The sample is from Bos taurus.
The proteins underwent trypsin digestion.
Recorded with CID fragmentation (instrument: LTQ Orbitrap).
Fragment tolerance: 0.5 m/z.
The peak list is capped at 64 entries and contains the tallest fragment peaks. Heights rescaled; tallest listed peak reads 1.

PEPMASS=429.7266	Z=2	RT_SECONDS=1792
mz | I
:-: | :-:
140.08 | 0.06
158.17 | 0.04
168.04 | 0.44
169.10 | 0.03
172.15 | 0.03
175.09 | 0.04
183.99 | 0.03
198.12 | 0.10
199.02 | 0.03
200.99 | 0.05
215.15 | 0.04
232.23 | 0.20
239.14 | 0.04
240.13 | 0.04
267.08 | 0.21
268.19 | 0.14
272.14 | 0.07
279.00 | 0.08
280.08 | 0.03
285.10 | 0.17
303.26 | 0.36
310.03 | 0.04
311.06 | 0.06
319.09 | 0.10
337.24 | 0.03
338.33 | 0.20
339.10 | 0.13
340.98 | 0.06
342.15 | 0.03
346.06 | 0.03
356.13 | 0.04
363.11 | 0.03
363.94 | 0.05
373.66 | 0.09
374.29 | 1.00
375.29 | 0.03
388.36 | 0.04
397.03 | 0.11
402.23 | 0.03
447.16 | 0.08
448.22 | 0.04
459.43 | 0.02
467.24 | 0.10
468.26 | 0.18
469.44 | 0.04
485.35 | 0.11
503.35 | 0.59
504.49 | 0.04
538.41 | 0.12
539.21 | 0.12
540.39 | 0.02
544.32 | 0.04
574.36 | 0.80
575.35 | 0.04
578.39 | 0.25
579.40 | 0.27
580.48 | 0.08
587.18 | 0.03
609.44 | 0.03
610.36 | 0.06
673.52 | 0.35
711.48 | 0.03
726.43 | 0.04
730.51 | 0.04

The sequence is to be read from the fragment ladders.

With a charge of 2+, the precursor at m/z 429.7266 amounts to 857.439 Da as a neutral molecule.

y series, C-terminal residue first, counted from water plus a proton (19.018):
y1 175.09: +156.07 = R
y2 232.23: +57.14 = G
y3 303.26: +71.03 = A
y4 374.29: +71.03 = A
y5 503.35: +129.06 = E
y6 574.36: +71.01 = A
y7 673.52: +99.16 = V
y8 730.51: +56.99 = G
What remains between the final y ion and the whole peptide (MH+)? 127.94 = K/Q

Assigned peptide QGVAEAAGR, theoretical mass 857.436 Da. Caveat: nothing in these steps tells K from Q.

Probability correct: 99%
Peaks accounted for: y1 (175.09) | y2-NH3 (215.15) | y2 (232.23) | b3-H2O (267.08) | y3 (303.26) | b4-H2O (338.33) | y4 (374.29) | y4 M+1 (375.29) | b5-H2O (467.24) | b5-NH3 (468.26) | b5-NH3 M+1 (469.44) | b5 (485.35) | y5 (503.35) | y5 M+1 (504.49) | b6-H2O (538.41) | y6 (574.36) | y6 M+1 (575.35) | b7-H2O (609.44) | b7-NH3 (610.36) | y7 (673.52) | y8 (730.51)